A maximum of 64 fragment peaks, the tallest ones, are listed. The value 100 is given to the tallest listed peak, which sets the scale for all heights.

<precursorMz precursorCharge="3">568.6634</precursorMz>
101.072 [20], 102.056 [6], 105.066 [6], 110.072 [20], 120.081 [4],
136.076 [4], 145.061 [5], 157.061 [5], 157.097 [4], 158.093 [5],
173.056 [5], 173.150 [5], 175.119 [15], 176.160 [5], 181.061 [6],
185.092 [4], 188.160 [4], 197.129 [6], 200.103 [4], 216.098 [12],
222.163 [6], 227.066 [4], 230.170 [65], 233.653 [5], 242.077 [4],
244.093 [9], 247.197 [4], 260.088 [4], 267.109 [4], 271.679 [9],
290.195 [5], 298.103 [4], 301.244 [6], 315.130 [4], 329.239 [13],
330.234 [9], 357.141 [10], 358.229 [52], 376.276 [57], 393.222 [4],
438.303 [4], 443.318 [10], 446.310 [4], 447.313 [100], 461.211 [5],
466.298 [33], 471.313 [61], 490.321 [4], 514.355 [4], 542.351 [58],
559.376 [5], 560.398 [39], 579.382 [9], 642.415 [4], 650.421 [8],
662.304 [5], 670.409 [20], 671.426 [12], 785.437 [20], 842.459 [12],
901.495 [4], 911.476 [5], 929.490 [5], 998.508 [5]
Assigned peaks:
m/z 376.276: y1+ +K[+229.1629]
m/z 447.313: y2+ +A
m/z 560.398: y3+ +L
m/z 358.229: b1+ +[+229.1629]-Q
m/z 471.313: b2+ +I
m/z 542.351: b3+ +A
m/z 670.409: b4+ +Q
m/z 785.437: b5+ +D
m/z 842.459: b6+ +G
m/z 929.490: b7+ +S
m/z 671.426: y4-NH3+
m/z 911.476: b7-H2O+
m/z 998.508: b8-H2O+
m/z 330.234: a1+
m/z 443.318: a2+
m/z 514.355: a3+
m/z 642.415: a4+
m/z 901.495: a7+
m/z 145.061: int. GS
m/z 173.056: int. DG
m/z 200.103: int. AQ
m/z 216.098: int. SQ
m/z 242.077: int. DGS-H2O
m/z 244.093: int. QD
m/z 260.088: int. DGS
m/z 315.130: int. AQD
m/z 101.072: imm Q
m/z 230.170: cleaved tag
What it could be:
  [+229.1629]-QIAQDGSSQLAK[+229.1629], 99%
Modifications: a TMT 6/10/11-plex tag on the N-terminus and a TMT 6/10/11-plex tag on K12; Molecular formula: C67[13C]8H128N18[15N]2O24; Calculated monoisotopic mass: 1702.9619 Da; Intensity explained: 71%; Backbone bonds with an ion: 10 of 11; Taxon: Mus musculus; Residues whose order the peaks leave open: S8-Q9

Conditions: Species sampled: Mus musculus. Recorded for this sample: material: skeletal muscle. For digestion, trypsin was used. Tandem mass spectra were obtained on Q Exactive HF.